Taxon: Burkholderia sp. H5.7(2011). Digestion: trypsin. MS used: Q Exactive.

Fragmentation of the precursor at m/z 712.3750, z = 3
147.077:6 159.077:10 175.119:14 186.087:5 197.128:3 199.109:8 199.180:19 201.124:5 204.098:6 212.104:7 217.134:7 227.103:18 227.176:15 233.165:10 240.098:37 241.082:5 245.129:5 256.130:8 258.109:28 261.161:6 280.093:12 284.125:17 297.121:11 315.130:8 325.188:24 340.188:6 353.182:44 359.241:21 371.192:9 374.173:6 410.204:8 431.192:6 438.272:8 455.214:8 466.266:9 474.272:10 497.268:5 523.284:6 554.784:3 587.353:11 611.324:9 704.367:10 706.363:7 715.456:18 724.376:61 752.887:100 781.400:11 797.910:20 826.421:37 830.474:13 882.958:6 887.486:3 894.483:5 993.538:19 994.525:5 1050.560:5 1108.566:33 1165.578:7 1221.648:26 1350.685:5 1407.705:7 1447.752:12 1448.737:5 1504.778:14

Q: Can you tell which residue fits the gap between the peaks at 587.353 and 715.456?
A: The distance between the peaks is 128.103, which fits the residue mass of lysine (K), 128.095.

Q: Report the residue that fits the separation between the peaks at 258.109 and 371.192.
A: It works out to 113.083, which fits leucine or isoleucine (L/I) (residue mass 113.084).

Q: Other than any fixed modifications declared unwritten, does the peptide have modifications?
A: Yes. On the peptide: carbamidomethylation on E7.

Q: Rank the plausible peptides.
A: EQIIFPE[Carbamidomethyl]IDYDKIDALR
Certainty: 85%

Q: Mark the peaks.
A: 175.119 is y1, 359.241 is y3, 474.272 is y4, 587.353 is y5, 715.456 is y6, 830.474 is y7, 993.538 is y8, 497.268 is y8²⁺, 1108.566 is y9, 554.784 is y9²⁺, 1221.648 is y10, 611.324 is y10²⁺, 1407.705 is y11, 704.367 is y11²⁺, 1504.778 is y12, 752.887 is y12²⁺, 826.421 is y13²⁺, 882.958 is y14²⁺, 258.109 is b2, 371.192 is b3, 994.525 is y16-H2O²⁺, 240.098 is b2-H2O, 241.082 is b2-NH3, 353.182 is b3-H2O, 466.266 is b4-H2O, 706.363 is precursor-H2O³⁺, 199.180 is internal II-CO, 217.134 is internal FP-CO, 227.176 is internal II, 233.165 is internal IF-CO, 245.129 is internal FP, 256.130 is internal PE[Carbamidomethyl]-CO, 261.161 is internal IF, 284.125 is internal PE[Carbamidomethyl], 431.192 is internal FPE[Carbamidomethyl]

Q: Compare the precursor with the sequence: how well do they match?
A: Error +4.0 ppm vs. calculated m/z 712.3722.